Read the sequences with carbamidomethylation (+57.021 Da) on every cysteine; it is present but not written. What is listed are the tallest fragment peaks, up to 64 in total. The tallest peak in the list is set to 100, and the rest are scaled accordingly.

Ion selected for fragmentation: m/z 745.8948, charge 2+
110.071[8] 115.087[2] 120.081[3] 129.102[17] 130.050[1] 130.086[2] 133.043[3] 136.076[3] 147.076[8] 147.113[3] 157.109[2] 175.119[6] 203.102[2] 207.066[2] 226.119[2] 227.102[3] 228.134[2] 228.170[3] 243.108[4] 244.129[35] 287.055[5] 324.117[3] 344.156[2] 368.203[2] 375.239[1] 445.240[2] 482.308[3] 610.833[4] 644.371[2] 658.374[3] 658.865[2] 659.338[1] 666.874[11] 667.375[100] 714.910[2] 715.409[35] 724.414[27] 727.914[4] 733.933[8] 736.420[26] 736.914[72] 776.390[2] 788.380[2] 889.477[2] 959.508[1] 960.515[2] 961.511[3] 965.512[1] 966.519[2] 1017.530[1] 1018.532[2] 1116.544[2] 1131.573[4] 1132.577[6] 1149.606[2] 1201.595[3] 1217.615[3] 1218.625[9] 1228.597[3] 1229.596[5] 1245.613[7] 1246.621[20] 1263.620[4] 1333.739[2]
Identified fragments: 243.108: y2 +HS, 344.156: y3 +T, 659.338: y6 +TTL, 788.380: y7 +E, 1116.544: y10 +NTI, 1263.620: y11 +F, 228.170: b2 +VK, 375.239: b3 +F, 1245.613: y11-H2O, 1017.530: b9-NH3, 110.071: Imm-H, 120.081: Imm-F
Plausible peptides: {"VKFNTIETTLTHS": "80%", "other": "20%"}

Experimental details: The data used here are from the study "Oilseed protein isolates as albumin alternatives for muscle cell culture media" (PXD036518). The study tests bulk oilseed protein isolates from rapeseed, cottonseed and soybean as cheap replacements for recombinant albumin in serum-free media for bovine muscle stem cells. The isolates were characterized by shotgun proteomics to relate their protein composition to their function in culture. The sample: organism: Brassica napus; material: rapeseed protein isolate; extract: alkaline extraction, acid precipitation, soluble at pH 7.2, ultrafiltration 3 kDa. Protein digestion was performed with trypsin. Setup: Orbitrap Exploris 480, HCD.